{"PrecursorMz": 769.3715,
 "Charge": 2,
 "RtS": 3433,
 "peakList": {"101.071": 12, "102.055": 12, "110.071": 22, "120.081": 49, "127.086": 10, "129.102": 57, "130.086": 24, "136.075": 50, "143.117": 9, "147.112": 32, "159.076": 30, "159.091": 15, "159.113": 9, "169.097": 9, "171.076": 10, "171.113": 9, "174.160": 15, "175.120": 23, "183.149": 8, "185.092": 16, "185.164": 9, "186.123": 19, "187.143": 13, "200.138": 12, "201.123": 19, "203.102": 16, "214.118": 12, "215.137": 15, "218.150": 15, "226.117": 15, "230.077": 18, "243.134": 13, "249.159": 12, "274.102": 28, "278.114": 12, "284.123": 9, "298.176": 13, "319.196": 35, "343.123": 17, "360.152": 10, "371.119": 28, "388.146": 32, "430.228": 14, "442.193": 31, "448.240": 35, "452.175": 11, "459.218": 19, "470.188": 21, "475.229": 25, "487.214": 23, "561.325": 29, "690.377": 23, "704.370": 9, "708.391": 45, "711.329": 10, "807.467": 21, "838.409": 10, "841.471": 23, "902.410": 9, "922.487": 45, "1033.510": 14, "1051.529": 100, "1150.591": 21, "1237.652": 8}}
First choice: TGDNVEDVFIETAK
Certainty: very high
Modified residues: none
Chemical formula: C66H104N16O26
Monoisotopic mass: 1536.7308 Da
Bonds covered: 12 of 13
Neutral mass: 1536.728 Da
Marked peaks: y1 = 147.112, y2 = 218.150, y3 = 319.196, y4 = 448.240, y5 = 561.325, y6 = 708.391, y7 = 807.467, y8 = 922.487, y9 = 1051.529, y10 = 1150.591, b2 = 159.076, b3 = 274.102, b4 = 388.146, b5 = 487.214, y1-H2O = 129.102, y1-NH3 = 130.086, y2-H2O = 200.138, y2-NH3 = 201.123, y4-H2O = 430.228, y6-H2O = 690.377, y9-H2O = 1033.510, b4-NH3 = 371.119, b5-NH3 = 470.188, a4 = 360.152, a5 = 459.218, internal NV-CO = 186.123, internal NV = 214.118, internal IE-CO = 215.137, internal DN = 230.077, internal IE = 243.134, imm. E = 102.055, imm. F = 120.081

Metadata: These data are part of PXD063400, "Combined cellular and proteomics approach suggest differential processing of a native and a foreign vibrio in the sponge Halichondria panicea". Sample details: organism: Halichondria panicea; material: dissociated sponge cells. enzyme=trypsin. Fragment spectra were generated by HCD and measured on Q Exactive Plus.